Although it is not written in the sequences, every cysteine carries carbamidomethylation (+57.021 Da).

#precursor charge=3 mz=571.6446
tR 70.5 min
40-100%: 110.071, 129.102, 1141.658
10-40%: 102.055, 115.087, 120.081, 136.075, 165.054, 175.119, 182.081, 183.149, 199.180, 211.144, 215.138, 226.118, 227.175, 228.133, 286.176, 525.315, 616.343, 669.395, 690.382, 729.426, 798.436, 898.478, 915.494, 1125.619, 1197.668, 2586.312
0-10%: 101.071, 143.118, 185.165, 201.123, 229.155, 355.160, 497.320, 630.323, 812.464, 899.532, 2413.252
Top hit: KINLEAEPQEFKPIG
Probability correct: 0.90
Other candidates: none found
Modifications: none
Chemical formula: C78H125N19O24
Theoretical neutral mass: 1711.9145 Da
Precursor mass error: -1.5 ppm
Bond coverage: 4 of 14
Protein's organism: Mus musculus
Neutral mass: 1711.912 Da
Fragment matches:
101.07 → Q immonium
102.06 → E immonium
120.08 → F immonium
286.18 → y3
669.40 → b6
690.38 → y6
798.44 → b7
915.49 → y8

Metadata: Sample species: Mus musculus. Digestion: none; peptides measured without protease treatment. Analysis was carried out on Q Exactive.